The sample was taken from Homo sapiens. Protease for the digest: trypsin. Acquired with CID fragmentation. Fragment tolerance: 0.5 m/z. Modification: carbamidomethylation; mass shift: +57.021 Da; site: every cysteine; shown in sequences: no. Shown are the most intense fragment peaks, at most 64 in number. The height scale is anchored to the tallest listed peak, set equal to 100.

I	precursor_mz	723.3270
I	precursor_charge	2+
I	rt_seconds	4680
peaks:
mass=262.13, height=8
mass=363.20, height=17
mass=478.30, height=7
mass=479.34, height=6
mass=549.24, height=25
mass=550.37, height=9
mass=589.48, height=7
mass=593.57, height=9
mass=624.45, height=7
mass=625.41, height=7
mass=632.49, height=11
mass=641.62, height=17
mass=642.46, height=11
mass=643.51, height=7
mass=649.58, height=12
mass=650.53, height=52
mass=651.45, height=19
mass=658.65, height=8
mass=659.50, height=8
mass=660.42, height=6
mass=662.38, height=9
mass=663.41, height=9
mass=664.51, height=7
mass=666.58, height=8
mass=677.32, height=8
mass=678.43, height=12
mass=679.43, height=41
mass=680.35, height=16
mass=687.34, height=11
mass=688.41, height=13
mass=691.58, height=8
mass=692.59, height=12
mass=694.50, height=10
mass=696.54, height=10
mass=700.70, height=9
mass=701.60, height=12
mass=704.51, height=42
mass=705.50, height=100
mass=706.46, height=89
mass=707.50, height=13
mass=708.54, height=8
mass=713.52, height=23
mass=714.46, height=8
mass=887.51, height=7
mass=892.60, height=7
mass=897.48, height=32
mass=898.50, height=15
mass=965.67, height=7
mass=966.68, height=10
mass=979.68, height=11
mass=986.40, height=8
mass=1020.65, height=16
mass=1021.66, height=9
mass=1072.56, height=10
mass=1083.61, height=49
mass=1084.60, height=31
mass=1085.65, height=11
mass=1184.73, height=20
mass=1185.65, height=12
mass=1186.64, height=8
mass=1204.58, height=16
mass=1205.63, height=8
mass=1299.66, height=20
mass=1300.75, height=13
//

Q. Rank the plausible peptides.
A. LQSGTHCLWTDQ
Assignment confidence: 0.99
Lower-ranked matches: none

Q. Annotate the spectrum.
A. {"y_2": 262.13, "y_3": 363.20, "y_4": 549.24, "y_4 13C": 550.37, "b_6": 624.45, "b_11++": 650.53, "y_5": 662.38, "b_8": 897.48, "b_8 13C": 898.50, "b_9": 1083.61, "b_9 13C": 1084.60, "b_10": 1184.73, "b_10 13C": 1185.65, "y_10": 1204.58, "y_10 13C": 1205.63, "b_11": 1299.66, "b_11 13C": 1300.75}

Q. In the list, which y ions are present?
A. y2, y3, y4, y5 and y10.